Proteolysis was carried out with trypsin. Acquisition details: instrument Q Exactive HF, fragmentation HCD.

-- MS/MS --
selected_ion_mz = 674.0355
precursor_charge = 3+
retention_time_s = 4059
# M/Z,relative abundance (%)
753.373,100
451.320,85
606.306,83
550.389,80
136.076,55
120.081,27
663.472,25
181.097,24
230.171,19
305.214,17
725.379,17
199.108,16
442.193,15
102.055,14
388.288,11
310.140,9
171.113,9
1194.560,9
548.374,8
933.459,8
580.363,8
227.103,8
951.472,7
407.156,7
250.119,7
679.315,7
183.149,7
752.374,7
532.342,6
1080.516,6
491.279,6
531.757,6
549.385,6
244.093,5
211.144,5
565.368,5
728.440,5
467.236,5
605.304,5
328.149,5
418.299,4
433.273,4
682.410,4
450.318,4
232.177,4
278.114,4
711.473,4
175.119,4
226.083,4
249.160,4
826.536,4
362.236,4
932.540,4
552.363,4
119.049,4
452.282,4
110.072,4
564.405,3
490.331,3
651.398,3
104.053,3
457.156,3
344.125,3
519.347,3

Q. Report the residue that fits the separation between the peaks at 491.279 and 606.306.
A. Observed difference: 115.027. Matching residue: aspartate (D). Residue mass: 115.027.

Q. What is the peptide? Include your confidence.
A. [TMTpro]-GEDFPTENYIVK[TMTpro] (0.99)

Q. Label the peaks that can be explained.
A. 102.055 = immonium E, 120.081 = immonium F, 136.076 = immonium Y, 171.113 = internal-PT-CO, 181.097 = internal-PT-H2O, 199.108 = internal-PT, 226.083 = internal-EN-H2O, 244.093 = internal-EN, 250.119 = internal-NY-CO, 278.114 = internal-NY, 305.214 = tag ion, 310.140 = internal-PTE-H2O, 328.149 = internal-PTE, 362.236 = b1+, 407.156 = internal-ENY, 442.193 = internal-PTEN, 451.320 = y1+, 491.279 = b2+, 550.389 = y2+, 606.306 = b3+, 663.472 = y3+, 725.379 = a4+, 753.373 = b4+, 826.536 = y4+, 933.459 = b6-H2O+, 951.472 = b6+, 1080.516 = b7+, 1194.560 = b8+